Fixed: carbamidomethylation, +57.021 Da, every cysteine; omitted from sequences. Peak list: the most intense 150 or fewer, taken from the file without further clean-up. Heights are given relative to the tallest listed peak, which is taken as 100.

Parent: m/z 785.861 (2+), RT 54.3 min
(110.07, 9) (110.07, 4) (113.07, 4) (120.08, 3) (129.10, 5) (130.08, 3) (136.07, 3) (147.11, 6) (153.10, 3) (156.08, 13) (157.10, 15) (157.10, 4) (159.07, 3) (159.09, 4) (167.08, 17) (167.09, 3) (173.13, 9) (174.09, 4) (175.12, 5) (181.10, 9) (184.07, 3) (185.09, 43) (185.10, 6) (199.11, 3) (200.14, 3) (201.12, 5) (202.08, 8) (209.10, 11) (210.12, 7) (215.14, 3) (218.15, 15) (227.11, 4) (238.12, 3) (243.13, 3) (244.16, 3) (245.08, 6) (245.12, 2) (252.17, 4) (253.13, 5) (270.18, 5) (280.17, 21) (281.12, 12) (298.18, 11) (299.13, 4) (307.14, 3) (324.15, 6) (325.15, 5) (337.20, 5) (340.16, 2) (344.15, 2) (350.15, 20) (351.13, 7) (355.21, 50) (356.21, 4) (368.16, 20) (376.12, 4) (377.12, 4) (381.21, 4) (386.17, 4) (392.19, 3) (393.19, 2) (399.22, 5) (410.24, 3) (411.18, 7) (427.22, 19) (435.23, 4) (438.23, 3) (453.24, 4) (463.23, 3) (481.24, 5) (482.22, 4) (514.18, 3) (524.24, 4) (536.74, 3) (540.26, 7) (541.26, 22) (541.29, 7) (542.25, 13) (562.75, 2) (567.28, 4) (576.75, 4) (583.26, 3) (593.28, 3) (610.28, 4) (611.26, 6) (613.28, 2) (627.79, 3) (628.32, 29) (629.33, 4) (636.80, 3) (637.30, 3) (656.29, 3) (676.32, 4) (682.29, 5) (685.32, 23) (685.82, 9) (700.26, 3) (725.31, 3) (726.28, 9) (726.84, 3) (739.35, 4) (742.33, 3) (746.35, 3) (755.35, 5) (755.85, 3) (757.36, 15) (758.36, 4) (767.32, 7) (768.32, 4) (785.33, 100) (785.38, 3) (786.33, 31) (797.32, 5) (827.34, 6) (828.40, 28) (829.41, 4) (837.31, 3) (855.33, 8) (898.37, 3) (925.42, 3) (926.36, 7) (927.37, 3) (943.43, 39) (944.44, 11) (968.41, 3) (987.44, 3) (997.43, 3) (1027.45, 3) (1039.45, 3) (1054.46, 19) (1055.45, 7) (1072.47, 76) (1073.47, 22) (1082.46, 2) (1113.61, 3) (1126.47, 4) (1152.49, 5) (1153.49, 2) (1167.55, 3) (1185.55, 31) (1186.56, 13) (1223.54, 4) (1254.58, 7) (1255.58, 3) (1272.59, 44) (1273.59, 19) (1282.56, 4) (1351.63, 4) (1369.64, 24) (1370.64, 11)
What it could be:
1. (carb)-GTPSIEDAESWHAK, probability 0.99
PTMs: carbamylation on the N-terminus; Formula: C67H99N19O25; Calculated mass: 1569.7060 Da; Matched intensity: 64%; From protein: Transketolase-like protein 1 (TKTL1, P51854); Protein's organism: Homo sapiens; Neutral mass: 1569.707 Da; Order not shown by the fragments: G1-T2
Peak annotations: 110.07 is immonium H; 129.10 is y1-H2O; 130.08 is y1-NH3; 147.11 is y1; 157.10 is int(PS-CO); 159.09 is immonium W; 167.08 is int(PS-H2O); 174.09 is a2; 181.10 is int(TP-H2O); 184.07 is b2-H2O; 185.09 is int(PS); 199.11 is int(TP); 200.14 is y2-H2O; 201.12 is y2-NH3; 202.08 is b2; 209.10 is int(HA); 215.14 is int(IE-CO); 218.15 is y2; 243.13 is int(IE); 245.08 is int(ED); 280.17 is int(PSI-H2O); 281.12 is b3-H2O; 298.18 is int(PSI); 299.13 is b3; 324.15 is int(WH); 337.20 is y3-H2O; 355.21 is y3; 356.21 is y3 isotope; 368.16 is b4-H2O; 386.17 is b4; 399.22 is int(TPSI); 411.18 is int(SWH); 427.22 is int(PSIE); 481.24 is b5-H2O; 482.22 is int(SWHA); 536.74 is y9++; 541.29 is y4; 542.25 is int(PSIED); 593.28 is y10++; 610.28 is b6-H2O; 613.28 is int(PSIEDA); 627.79 is y11-H2O++; 628.32 is y5; 629.33 is y5 isotope; 636.80 is y11++; 637.30 is y11++ isotope; 676.32 is y12-H2O++; 685.32 is y12++; 685.82 is y12++ isotope; 725.31 is b7-H2O; 726.84 is y13-H2O++; 739.35 is y6-H2O; 757.36 is y6; 758.36 is y6 isotope; 828.40 is y7; 925.42 is y8-H2O; 943.43 is y8; 944.44 is y8 isotope; 1054.46 is y9-H2O; 1055.45 is y9-H2O isotope; 1072.47 is y9; 1073.47 is y9 isotope; 1167.55 is y10-H2O; 1185.55 is y10; 1186.56 is y10 isotope; 1254.58 is y11-H2O; 1255.58 is y11-H2O isotope; 1272.59 is y11; 1273.59 is y11 isotope; 1351.63 is y12-H2O; 1369.64 is y12; 1370.64 is y12 isotope

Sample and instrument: Sample: Homo sapiens. Sample conditions: clinical group: histologically normal; time: adult; material: testis; extract: basic reversed-phase peptide fractionation; method: basic reversed-phase fractionation, LTQ Orbitrap Elite; fraction: 23. The peptides result from digestion with trypsin. For these spectra the fragmentation method was HCD.